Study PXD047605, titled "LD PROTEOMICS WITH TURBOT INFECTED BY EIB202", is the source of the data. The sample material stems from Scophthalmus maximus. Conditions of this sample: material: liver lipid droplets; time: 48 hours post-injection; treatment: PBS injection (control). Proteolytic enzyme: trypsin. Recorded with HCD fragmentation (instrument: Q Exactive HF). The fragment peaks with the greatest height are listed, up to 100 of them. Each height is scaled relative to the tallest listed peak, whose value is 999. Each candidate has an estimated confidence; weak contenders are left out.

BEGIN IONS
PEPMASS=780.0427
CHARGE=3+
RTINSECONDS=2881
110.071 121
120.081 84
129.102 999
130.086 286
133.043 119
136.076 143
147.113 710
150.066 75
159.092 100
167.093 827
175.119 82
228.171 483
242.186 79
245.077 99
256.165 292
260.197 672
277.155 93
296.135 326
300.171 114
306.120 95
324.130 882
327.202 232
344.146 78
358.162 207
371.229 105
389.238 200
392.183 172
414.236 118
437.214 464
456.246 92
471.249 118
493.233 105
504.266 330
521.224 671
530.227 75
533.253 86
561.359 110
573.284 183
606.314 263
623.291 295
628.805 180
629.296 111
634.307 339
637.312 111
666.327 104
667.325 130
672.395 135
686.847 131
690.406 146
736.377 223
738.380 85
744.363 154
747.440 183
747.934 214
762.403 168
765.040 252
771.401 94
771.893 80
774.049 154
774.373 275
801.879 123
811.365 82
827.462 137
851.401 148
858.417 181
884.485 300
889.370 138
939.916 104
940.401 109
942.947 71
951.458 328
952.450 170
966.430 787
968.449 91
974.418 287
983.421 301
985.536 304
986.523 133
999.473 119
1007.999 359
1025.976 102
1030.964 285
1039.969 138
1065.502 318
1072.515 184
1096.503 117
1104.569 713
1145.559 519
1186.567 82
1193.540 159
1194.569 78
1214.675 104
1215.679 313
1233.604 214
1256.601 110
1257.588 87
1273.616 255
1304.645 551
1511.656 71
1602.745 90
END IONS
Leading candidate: H(cam)EIWLDDVQC(cam)TGHETSILK
Estimated probability: 70%
Close rivals: (cam)-HEIWLDDVQC(cam)TGHETSILK (prob. 15%)
The doubt is over which residue is modified.
Precursor neutral mass: 2337.106 Da
Ions assigned (best match):
y1-H2O: 129.102
b2: 324.130
a1: 167.093
b7: 966.430
y1: 147.113
y2: 260.197
y10: 1145.559
b3: 437.214
y17^2: 1007.999
y16^2: 951.458
a2: 296.135
b8: 1065.502
y9: 985.536
b16^2: 983.421
y8: 884.485
b4: 623.291
b16-H2O^2: 974.418
y1-NH3: 130.086
b17-H2O^2: 1030.964
parent-NH3^3: 774.373
y11: 1273.616
b5: 736.377
y18^2: 1072.515
y10^2: 573.284
y15^2: 858.417
y11-NH3^2: 628.805
parent-H2O^3: 774.049
y13^2: 744.363
b6: 851.401
y6: 690.406
b17^2: 1039.969
b14^2: 889.370
y7: 827.462
y6-H2O: 672.395
y12^2: 686.847
y14^2: 801.879
Imm-H: 110.071
y17-NH3^2: 999.473
Imm-C(cam): 133.043
y7^2: 414.236
b18^2: 1096.503
internal IW: 300.171
y11^2: 637.312
y5: 561.359
y11-NH3: 1256.601
b15^2: 939.916
Imm-W: 159.092
b2-H2O: 306.120
y14: 1602.745
b8^2: 533.253
y2-H2O: 242.186
internal LDD: 344.146
internal WLDD: 530.227
y16-NH3^2: 942.947
b12: 1511.656